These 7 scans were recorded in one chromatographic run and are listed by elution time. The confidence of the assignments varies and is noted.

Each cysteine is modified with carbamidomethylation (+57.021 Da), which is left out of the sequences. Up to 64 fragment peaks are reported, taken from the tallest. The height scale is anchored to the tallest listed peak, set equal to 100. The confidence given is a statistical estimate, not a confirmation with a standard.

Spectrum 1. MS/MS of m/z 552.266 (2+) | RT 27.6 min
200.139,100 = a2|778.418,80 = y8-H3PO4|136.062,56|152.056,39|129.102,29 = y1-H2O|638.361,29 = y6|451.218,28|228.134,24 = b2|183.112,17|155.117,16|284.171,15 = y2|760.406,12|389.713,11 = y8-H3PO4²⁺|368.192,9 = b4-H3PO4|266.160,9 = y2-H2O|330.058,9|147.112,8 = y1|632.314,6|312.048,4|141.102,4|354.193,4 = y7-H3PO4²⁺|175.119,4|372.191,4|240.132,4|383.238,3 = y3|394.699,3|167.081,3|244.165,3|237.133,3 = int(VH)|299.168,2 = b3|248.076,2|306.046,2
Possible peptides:
1. NIAS(ph)PGTVHK [high]

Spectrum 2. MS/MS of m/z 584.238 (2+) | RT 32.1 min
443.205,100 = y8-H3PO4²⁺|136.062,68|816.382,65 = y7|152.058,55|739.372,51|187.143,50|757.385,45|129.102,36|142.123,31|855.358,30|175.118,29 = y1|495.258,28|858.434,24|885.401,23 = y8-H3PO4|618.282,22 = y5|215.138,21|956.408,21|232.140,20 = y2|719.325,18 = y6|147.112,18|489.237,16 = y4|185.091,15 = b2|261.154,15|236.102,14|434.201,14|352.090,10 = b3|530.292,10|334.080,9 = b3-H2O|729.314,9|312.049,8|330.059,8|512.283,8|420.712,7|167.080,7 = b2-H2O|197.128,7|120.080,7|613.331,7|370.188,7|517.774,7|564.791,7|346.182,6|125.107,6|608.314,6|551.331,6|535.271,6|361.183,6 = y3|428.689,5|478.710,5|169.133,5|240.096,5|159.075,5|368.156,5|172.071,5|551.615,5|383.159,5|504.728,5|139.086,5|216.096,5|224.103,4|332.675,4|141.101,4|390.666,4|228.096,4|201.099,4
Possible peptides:
1. PSS(ph)PTEQEGR [high]

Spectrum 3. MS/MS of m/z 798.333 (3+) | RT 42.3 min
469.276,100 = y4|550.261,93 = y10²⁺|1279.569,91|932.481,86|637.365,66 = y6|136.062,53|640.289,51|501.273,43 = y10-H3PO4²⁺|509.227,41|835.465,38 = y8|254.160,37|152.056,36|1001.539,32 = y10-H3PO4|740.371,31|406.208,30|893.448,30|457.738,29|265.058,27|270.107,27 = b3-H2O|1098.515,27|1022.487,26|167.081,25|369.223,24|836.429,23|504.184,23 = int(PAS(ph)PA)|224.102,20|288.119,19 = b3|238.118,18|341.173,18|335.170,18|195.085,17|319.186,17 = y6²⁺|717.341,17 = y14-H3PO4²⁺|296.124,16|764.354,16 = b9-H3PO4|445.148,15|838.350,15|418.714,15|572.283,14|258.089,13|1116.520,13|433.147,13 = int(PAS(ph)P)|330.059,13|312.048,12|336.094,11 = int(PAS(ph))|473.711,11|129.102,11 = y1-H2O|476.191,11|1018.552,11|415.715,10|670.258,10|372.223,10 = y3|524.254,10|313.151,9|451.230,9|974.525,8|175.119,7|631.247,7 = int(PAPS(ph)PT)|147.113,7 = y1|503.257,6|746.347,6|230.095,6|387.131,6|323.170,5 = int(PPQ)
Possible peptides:
1. ESAAPAS(ph)PAPS(ph)PAPS(ph)PTPAPPQK [medium]

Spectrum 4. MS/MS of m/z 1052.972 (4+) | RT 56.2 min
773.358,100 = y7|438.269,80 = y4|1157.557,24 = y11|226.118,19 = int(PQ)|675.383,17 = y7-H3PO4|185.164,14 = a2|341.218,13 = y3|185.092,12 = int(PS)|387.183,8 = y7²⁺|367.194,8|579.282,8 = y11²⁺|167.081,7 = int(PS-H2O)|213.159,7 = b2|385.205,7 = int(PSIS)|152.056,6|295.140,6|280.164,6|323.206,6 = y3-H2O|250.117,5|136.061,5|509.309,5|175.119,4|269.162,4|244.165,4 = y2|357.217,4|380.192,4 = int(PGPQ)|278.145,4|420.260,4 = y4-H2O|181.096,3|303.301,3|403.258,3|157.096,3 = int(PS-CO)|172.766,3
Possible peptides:
1. VLPSISLS(ph)PGPQPPKS(ph)PGPHSEEEDEAEPSTVPGT(ph)PPPK [very low]
2. VLPS(ph)ISLS(ph)PGPQPPKSPGPHSEEEDEAEPSTVPGT(ph)PPPK [very low]
3. VLPS(ph)ISLSPGPQPPKS(ph)PGPHSEEEDEAEPSTVPGT(ph)PPPK [very low]
4. VLPSIS(ph)LS(ph)PGPQPPKSPGPHSEEEDEAEPSTVPGT(ph)PPPK [very low]
The site of the modification is ambiguous.

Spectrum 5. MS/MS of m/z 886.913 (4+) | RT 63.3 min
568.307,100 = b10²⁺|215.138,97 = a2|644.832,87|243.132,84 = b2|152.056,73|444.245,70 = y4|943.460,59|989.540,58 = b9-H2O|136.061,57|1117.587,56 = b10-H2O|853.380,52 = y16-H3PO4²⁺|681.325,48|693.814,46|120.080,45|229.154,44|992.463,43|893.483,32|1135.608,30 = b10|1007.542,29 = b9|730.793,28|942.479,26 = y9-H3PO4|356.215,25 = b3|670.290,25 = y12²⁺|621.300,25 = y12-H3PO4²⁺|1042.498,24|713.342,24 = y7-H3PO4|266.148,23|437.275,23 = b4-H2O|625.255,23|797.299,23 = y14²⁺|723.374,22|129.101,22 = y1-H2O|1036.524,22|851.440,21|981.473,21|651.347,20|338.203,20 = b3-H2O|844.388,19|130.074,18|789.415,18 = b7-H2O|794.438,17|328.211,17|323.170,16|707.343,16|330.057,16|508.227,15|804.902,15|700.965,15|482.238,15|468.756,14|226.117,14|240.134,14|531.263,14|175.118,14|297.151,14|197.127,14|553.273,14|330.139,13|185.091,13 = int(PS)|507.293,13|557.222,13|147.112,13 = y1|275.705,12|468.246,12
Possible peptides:
1. ELLVSQHTVQLVGGLS(ph)PLSS(ph)PSDTKAES(ph)PAEK [low]
2. ELLVSQHTVQLVGGLS(ph)PLS(ph)SPSDTKAES(ph)PAEK [very low]
The site of the modification is ambiguous.

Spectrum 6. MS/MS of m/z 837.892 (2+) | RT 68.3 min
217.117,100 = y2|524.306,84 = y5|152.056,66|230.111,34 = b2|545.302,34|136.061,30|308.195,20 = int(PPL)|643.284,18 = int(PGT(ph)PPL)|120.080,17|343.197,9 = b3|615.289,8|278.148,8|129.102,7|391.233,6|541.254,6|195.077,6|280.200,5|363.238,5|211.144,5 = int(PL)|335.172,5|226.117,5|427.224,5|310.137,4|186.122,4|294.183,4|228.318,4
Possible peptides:
1. TQLWASEPGT(ph)PPLPT [very low]
2. TQLWAS(ph)EPGTPPLPT [very low]
The site of the modification is ambiguous.

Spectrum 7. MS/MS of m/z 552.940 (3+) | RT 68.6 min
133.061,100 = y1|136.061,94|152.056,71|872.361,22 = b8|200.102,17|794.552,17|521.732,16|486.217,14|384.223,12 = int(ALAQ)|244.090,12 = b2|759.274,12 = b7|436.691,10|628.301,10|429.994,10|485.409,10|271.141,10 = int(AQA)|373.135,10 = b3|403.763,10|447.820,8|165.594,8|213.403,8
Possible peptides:
1. NEEDAAELVALAQAVN [fairly high]

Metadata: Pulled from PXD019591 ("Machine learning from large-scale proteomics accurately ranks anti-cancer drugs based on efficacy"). The specimen is from Homo sapiens. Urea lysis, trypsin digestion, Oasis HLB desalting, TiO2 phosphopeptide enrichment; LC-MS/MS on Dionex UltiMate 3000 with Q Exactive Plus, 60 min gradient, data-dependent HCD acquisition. Conditions of this sample: material: cancer cell line. Digest: trypsin. Run on Q Exactive Plus.